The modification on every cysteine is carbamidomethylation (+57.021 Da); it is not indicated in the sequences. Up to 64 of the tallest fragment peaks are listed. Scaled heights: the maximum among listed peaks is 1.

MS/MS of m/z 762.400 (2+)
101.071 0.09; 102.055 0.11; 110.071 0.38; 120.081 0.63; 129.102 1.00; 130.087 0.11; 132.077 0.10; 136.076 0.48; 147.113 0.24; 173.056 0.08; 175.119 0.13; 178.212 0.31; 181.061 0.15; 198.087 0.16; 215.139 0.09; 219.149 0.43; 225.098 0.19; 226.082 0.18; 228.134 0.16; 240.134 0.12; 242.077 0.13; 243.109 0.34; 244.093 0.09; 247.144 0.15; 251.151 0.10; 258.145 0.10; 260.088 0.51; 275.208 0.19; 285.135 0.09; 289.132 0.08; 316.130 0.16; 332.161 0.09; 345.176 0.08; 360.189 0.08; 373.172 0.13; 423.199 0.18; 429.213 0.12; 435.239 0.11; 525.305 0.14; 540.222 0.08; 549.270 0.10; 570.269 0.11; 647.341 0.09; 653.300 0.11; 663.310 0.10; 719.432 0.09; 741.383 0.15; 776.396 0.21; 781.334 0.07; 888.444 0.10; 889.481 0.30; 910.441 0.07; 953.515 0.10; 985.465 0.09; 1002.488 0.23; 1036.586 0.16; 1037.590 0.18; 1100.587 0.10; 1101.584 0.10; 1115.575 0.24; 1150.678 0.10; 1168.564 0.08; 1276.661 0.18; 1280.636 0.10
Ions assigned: {"y1": 147.113, "y4": 549.270, "y5": 663.310, "y6": 776.396, "y7": 889.481, "y11": 1276.661, "b2": 247.144, "y1-H2O": 129.102, "y1-NH3": 130.087, "y2-H2O": 258.145, "a2": 219.149, "imm E": 102.055, "imm F": 120.081}
Peptide call: FVSSNVILNCLEK at M+1
Confidence: 90%
Mods: only the fixed ones; Monoisotopic mass: 1521.7861 Da; Explained intensity: 33%; Cleavages seen: 6 of 12; Measured neutral mass: 1522.785 Da (M+1 peak)

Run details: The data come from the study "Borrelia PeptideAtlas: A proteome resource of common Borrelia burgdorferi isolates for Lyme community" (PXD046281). Sample organism: Borreliella burgdorferi. Experimental condition: run type: fraction series; strain: B31-5A4; extract: total proteome, high pH reversed-phase fractionation; fraction: fraction 7.